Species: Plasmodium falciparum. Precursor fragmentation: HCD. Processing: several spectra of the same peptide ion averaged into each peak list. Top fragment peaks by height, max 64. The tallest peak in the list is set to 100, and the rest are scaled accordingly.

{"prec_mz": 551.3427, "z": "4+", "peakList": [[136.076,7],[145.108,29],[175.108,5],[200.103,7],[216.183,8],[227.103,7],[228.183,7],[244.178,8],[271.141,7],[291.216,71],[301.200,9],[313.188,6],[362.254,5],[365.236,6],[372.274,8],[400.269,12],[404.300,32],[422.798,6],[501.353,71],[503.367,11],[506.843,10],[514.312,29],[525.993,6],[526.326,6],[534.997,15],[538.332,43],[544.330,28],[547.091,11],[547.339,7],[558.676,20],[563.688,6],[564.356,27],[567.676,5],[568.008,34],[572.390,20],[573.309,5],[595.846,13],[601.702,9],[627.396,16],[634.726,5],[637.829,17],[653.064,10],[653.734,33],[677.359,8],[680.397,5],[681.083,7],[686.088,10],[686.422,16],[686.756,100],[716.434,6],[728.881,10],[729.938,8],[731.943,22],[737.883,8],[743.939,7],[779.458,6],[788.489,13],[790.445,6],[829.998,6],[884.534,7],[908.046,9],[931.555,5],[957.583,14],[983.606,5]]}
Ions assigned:
mz,ion
291.216,y1 +K[+144.1021]
404.300,y2 +I
501.353,y3 +P
572.390,y4 +A
422.798,y5^2 +K[+144.1021]
538.332,y7^2 +AC[+57.0215]
595.846,y8^2 +D
731.943,y9^2 +K[+144.1021]
788.489,y10^2 +I
525.993,y10^3
563.688,y11^3 +I
601.702,y12^3 +N
634.726,y13^3 +V
653.734,y14^3 +G
244.178,b1 +[+144.1021]-V
301.200,b2 +G
400.269,b3 +V
514.312,b4 +N
627.396,b5 +I
506.843,b7^2 +IK[+144.1021]
564.356,b8^2 +D
544.330,b11^3 +AC[+57.0215]K[+144.1021]
568.008,b12^3 +A
216.183,a1
372.274,a3
547.091,p-17^4
271.141,internal GVN
145.108,cleaved tag
526.326,y10^3+i
547.339,p-17^4+i
Proposed peptides:
* [+144.1021]-VGVNIIK[+144.1021]DAC[+57.0215]K[+144.1021]APIK[+144.1021] (confidence 99%)
Share of listed intensity explained: 62%
Cleavages seen: 13 of 14
Order not shown by the fragments: A9-C10